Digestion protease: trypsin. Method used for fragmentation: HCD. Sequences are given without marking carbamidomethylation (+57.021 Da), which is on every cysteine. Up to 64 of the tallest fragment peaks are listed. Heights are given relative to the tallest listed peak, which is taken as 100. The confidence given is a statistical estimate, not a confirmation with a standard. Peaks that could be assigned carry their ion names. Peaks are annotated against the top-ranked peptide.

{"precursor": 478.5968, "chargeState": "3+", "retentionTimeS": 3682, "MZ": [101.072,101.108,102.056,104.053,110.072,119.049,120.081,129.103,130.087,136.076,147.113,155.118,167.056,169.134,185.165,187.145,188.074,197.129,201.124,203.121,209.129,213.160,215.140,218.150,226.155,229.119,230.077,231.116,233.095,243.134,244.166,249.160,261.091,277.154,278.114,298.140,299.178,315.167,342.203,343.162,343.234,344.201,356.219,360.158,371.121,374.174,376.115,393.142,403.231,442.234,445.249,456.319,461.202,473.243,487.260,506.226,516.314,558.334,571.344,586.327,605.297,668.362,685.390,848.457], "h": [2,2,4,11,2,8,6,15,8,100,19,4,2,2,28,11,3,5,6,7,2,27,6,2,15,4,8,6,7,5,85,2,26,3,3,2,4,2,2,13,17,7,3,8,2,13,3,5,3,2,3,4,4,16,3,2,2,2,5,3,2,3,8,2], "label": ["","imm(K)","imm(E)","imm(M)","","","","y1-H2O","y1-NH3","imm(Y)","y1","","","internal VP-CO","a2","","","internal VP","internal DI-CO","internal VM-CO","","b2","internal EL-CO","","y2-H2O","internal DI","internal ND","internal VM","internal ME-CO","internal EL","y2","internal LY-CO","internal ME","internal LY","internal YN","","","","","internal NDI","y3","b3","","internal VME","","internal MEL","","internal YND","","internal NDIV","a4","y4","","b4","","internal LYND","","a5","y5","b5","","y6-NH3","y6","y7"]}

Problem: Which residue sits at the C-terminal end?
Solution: That is lysine (K).

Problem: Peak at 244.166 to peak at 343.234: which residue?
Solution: The gap amounts to 99.068; the matching residue is valine (V) at residue mass 99.068.

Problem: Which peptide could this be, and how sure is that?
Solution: {"IVMELYNDIVPK": "99%"}

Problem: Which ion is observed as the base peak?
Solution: Ion imm(Y) is the peak at m/z 136.076: the immonium ion of tyrosine.